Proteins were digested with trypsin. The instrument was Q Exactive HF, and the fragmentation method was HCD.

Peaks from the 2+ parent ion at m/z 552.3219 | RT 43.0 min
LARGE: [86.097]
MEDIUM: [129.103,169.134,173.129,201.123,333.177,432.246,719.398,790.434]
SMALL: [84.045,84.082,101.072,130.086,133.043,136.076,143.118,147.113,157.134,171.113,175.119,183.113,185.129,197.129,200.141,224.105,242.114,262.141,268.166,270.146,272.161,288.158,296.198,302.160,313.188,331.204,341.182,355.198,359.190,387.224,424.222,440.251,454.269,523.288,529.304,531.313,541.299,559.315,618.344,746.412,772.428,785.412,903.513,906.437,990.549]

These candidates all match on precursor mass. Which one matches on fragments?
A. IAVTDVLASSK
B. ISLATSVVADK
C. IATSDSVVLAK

Option B. How many b and y ions match? 4 for A, 11 for B and 3 for C.

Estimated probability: 99%
Fragment assignments:
imm. K-NH3 84.08
imm. L/I 86.10
y1-H2O 129.10
y1-NH3 130.09
internal VA-CO 143.12
y1 147.11
internal LA-CO 157.13
internal VA 171.11
a2 173.13
b2-H2O 183.11
internal LA 185.13
b2 201.12
y2 262.14
internal TSV-H2O 270.15
internal SLA 272.16
internal TSV 288.16
b3-H2O 296.20
y3 333.18
internal TSVV 387.22
y4 432.25
y5 531.31
y6 618.34
y7 719.40
y8-H2O 772.43
y8 790.43
y9 903.51
y10 990.55